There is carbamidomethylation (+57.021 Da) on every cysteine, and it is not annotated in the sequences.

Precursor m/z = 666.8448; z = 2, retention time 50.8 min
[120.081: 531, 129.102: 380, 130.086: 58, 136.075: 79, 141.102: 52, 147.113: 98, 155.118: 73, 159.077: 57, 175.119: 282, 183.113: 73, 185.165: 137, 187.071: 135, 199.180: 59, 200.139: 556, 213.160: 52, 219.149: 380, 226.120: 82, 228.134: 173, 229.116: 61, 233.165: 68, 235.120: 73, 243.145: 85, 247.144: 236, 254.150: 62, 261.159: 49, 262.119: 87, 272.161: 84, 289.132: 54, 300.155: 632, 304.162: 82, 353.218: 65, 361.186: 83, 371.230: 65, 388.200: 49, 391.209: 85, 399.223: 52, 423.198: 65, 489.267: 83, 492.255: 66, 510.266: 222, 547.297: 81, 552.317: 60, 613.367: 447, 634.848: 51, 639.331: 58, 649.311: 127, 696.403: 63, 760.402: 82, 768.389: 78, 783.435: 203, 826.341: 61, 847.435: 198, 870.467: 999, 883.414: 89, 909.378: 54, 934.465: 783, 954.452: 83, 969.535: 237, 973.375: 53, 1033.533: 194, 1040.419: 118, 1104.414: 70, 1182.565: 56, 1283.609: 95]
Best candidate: ADLVSSM(ox)PLVER (99%)
Modified residues: oxidation on M7; Chemical formula: C56H97N15O20S; Calculated mass: 1331.6755 Da; Explained intensity: 46%; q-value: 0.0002; From protein: D-aminopeptidase (Ferpe_2064, H9UF17); Position in protein: 234-245; Protein's organism: Fervidobacterium pennivorans; Precursor neutral mass: 1331.675 Da; Order not fixed by the main ion series: A1-D2, P8-V10
Labelled peaks: 159.077 [a2]; 175.119 [y1]; 187.071 [b2]; 272.161 [a3]; 300.155 [b3]; 304.162 [y2]; 371.230 [a4]; 399.223 [b4]; 613.367 [y5]; 634.848 [p-CH4SO++]; 696.403 [y6-CH4SO]; 760.402 [y6]; 783.435 [y7-CH4SO]; 847.435 [y7]; 870.467 [y8-CH4SO]; 934.465 [y8]; 969.535 [y9-CH4SO]; 1033.533 [y9]
Likely also present: VFLLNKTDLADSEYNKK/3 at m/z 666.69, with 147.113 [y1]; 247.144 [b2]; 552.317 [y4]; 768.389 [y6]; 883.414 [y7]; 954.452 [y8]; 1182.565 [y10]; 1283.609 [y11]

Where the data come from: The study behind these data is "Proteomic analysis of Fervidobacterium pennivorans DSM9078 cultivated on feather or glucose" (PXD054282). Sample source (organism): Fervidobacterium pennivorans DSM 9078. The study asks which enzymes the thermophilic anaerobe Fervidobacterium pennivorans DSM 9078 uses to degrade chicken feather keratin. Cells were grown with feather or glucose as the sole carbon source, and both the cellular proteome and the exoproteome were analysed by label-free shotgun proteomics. Conditions of this sample: strain: DSM 9078; genome: CP003260. Enzyme: trypsin. Recorded on Orbitrap Exploris 480.